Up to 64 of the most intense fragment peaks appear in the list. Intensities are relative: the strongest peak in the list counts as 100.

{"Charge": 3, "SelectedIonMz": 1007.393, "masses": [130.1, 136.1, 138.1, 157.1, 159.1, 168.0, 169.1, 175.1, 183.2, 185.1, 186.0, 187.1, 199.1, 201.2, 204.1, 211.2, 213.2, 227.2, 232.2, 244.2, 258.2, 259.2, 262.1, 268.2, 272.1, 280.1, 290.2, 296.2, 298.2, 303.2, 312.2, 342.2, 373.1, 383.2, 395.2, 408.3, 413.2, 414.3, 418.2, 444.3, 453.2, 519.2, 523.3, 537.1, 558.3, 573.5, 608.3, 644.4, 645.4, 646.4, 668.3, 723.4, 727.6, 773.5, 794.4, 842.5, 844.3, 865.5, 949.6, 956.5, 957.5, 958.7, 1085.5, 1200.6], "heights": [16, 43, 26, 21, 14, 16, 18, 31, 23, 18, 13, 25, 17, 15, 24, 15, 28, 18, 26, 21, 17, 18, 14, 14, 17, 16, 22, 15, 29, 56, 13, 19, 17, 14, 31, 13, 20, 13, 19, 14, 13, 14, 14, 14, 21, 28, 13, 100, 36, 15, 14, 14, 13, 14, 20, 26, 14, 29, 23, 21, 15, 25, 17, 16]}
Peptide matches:
* DPLSYFAAYGSSSSDSSDENS(+79.97)EPEDAGR: very likely
Modifications: phosphorylation on S21
Protein: UPF0690 protein C1orf52 homolog (Q9CWU4)
Neutral mass: 3019.157 Da
Assigned peaks: y1+ = 175.1, y2+ = 232.2, y3+ = 303.2, y4+ = 418.2, y6+ = 644.4, y7+ = 773.5, b2+ = 213.2, b4+ = 413.2, b6+ = 723.4, b8+ = 865.5, y8-H3PO4+ = 842.5, y9-H3PO4+ = 956.5, y11-H3PO4+ = 1200.6, b4-H2O+ = 395.2, b5-H2O+ = 558.3, a2+ = 185.1, a3+ = 298.2, b7+ or y14++ = 794.4, b10+ or y10-H3PO4+ = 1085.5, imm. Y = 136.1, y6+ iso1 = 645.4, y9-H3PO4+ iso1 = 957.5

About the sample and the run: In terms of species, the sample is from Mus musculus. The experiment used Orbitrap Fusion Lumos as its mass spectrometer. The fragment scans are low resolution (about ±0.5 m/z).